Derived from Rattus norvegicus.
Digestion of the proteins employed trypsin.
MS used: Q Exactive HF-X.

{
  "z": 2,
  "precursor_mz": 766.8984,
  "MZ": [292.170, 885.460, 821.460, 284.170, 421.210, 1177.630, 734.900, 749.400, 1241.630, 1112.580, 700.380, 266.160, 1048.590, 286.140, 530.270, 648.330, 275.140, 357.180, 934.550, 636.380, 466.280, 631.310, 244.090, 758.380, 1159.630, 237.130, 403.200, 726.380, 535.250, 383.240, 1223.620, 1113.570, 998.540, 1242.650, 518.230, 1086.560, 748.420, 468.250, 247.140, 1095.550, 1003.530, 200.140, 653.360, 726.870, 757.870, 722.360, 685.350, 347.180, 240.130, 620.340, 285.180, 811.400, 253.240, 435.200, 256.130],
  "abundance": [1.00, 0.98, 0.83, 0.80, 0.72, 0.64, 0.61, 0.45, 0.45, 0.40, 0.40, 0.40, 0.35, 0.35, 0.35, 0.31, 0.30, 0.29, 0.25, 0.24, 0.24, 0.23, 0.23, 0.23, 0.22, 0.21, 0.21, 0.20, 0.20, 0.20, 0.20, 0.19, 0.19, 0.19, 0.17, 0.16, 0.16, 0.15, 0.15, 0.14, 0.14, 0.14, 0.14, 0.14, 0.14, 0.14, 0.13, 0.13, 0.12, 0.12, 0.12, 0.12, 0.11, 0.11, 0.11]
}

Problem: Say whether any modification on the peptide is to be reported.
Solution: Yes. Reportable: oxidation on M10.

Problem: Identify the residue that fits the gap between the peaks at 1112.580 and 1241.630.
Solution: The step is 129.050; glutamate (E) has residue mass 129.043 and matches it.

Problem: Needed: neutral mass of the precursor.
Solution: That works out to 1531.782 Da: (m/z − 1.00728) × 2.

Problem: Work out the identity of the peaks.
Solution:
* 284.170 = y2 +HK
* 383.240 = y3 +V
* 530.270 = y4 +M[+15.9949]
* 700.380 = y6 +GI
* 885.460 = y8 +GQ
* 998.540 = y9 +L
* 1112.580 = y10 +N
* 1241.630 = y11 +E
* 292.170 = b2 +YK
* 421.210 = b3 +E
* 535.250 = b4 +N
* 648.330 = b5 +L
* 1003.530 = b9
* 266.160 = y2-H2O
* 466.280 = y4-CH4SO
* 636.380 = y6-CH4SO
* 811.400 = y7-NH3
* 821.460 = y8-CH4SO
* 934.550 = y9-CH4SO
* 1048.590 = y10-CH4SO
* 1095.550 = y10-NH3
* 1177.630 = y11-CH4SO
* 1223.620 = y11-H2O
* 275.140 = b2-NH3
* 403.200 = b3-H2O
* 518.230 = b4-NH3
* 631.310 = b5-NH3
* 1086.560 = b10-CH4SO
* 620.340 = a5
* 734.900 = prec-CH4SO++
* 758.380 = prec-NH3++
* 244.090 = int EN

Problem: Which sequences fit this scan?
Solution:
#1 YKENLGQGIM[+15.9949]VHK - 99%

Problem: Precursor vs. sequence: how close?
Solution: m/z calculated: 766.8981. Resulting error: +0.4 ppm.

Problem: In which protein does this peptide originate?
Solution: Epoxide hydrolase 1 (Ephx1, P07687), residues 374 to 386.

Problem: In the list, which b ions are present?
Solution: b2, b3, b4, b5 and b9.

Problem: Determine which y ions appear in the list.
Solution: y2, y3, y4, y6, y8, y9, y10 and y11.